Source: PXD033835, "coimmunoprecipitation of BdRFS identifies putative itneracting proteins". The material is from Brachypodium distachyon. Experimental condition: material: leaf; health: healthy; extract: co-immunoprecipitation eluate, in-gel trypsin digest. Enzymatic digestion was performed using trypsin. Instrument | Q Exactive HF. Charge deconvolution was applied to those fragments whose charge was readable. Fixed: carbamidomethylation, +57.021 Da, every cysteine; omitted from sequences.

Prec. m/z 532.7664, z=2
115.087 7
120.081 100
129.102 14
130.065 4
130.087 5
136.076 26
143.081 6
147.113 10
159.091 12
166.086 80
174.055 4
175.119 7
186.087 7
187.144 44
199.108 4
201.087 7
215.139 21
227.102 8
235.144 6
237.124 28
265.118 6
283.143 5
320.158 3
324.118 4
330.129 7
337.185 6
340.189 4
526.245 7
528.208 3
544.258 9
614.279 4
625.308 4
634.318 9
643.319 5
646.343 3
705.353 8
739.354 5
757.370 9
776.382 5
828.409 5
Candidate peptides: {"TLAEEVNAAF": "99%"}
Chemical formula: C47H73N11O17 | Precursor mass error: -0.3 ppm | Share of listed intensity explained: 69% | Bonds covered: 6 of 9 | Taxon: Brachypodium distachyon | Precursor neutral mass: 1063.518 Da | Cleavage: one end was not made by the enzyme | Order not shown by the fragments: T1-L2, A3-E5
Ion assignments:
120.081 imm F
166.086 y1
187.144 a2
237.124 y2
215.139 b2
544.258 b5
757.370 b7
330.129 internal AEE
526.245 b5-H2O
201.087 internal AE
186.087 internal NA
115.087 internal AA-CO
143.081 internal AA
739.354 b7-H2O
643.319 b6
828.409 b8
625.308 b6-H2O